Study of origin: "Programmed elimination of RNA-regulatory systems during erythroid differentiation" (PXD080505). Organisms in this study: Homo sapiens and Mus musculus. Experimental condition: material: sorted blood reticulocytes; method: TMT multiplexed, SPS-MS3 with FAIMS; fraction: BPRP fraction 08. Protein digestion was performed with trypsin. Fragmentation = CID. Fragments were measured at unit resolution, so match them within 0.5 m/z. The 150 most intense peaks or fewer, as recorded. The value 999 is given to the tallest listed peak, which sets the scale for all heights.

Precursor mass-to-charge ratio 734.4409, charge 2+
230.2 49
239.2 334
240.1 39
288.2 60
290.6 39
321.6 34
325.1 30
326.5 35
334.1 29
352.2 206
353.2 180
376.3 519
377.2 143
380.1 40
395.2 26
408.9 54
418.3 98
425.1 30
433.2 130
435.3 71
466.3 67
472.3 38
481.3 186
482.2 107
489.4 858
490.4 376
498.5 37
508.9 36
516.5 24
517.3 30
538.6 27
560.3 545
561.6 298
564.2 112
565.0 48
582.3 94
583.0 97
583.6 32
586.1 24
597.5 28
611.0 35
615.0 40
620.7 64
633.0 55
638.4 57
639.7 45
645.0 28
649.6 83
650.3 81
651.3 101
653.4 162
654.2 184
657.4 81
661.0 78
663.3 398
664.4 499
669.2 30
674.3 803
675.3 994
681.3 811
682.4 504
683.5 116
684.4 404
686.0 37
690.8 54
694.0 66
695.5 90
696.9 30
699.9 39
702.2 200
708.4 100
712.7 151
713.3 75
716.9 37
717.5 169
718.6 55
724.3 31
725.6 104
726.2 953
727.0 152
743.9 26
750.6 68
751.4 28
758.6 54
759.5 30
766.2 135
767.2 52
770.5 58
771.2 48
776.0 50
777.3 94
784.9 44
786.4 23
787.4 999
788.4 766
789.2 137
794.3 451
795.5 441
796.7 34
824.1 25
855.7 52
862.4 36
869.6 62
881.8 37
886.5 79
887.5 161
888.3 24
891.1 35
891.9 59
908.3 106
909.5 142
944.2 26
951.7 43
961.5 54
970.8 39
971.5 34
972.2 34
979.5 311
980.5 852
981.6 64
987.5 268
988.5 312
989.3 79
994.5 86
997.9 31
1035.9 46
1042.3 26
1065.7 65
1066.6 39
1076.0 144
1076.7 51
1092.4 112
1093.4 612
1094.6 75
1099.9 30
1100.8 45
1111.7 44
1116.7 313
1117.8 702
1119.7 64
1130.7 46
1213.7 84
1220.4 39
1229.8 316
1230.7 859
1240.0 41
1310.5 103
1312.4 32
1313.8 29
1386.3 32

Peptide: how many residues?
A total of 11 residues.

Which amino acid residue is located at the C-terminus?
Lysine (K)

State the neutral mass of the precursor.
1466.867 Da, which is the difference m/z − 1.00728 multiplied by 2.

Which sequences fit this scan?
THIETVINALK(tmt) (confidence 0.99)

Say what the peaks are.
376.3 is y1, 489.4 is y2, 560.3 is y3, 787.4 is y5, 886.5 is y6, 987.5 is y7, 1116.7 is y8, 1229.8 is y9, 684.4 is y10^2, 239.2 is b2, 352.2 is b3, 481.3 is b4, 582.3 is b5, 681.3 is b6, 794.3 is b7, 908.3 is b8, 979.5 is b9, 472.3 is y2-NH3, 657.4 is y4-NH3, 770.5 is y5-NH3, 869.6 is y6-NH3, 334.1 is b3-H2O, 564.2 is b5-H2O, 961.5 is b9-H2O, 653.4 is a6, 725.6 is p-H2O^2, 377.2 is y1 isotope, 490.4 is y2 isotope